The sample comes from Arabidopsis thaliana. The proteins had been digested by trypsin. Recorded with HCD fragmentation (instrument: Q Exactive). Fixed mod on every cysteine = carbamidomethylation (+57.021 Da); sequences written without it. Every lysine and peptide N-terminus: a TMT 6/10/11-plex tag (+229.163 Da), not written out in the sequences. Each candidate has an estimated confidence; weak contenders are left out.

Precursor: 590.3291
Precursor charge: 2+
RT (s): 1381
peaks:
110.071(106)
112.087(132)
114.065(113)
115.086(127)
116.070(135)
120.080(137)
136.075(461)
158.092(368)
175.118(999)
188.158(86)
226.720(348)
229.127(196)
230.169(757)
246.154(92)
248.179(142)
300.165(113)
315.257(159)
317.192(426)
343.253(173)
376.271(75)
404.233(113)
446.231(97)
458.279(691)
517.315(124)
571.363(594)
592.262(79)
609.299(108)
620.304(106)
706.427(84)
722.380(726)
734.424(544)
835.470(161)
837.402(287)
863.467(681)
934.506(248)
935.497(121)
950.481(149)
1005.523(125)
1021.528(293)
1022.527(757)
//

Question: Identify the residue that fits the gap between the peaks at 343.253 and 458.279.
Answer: For a gap of 115.026, the match is aspartate (D), with residue mass 115.027.

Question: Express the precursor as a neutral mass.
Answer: Evaluating 2 × (m/z − 1.00728) gives 1178.644 Da.

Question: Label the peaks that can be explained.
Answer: 175.118 y1 +R | 246.154 y2 +A | 317.192 y3 +A | 446.231 y4 +E | 609.299 y5 +Y | 722.380 y6 +L | 837.402 y7 +D | 343.253 b1 +L | 458.279 b2 +D | 571.363 b3 +L | 734.424 b4 +Y | 863.467 b5 +E | 934.506 b6 +A | 158.092 y1-NH3 | 229.127 y2-NH3 | 300.165 y3-NH3 | 592.262 y5-NH3 | 315.257 a1 | 706.427 a4 | 835.470 a5 | 112.087 R-NH3 immonium | 136.075 Y immonium | 230.169 tag ion | 935.497 b6 M+1

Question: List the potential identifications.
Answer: LDLYEAAR
Assignment confidence: 99%
Lower-ranked matches: none

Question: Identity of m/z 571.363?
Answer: For m/z 571.363, the assignment is b3: the first 3 residues (LDL), charge 1+.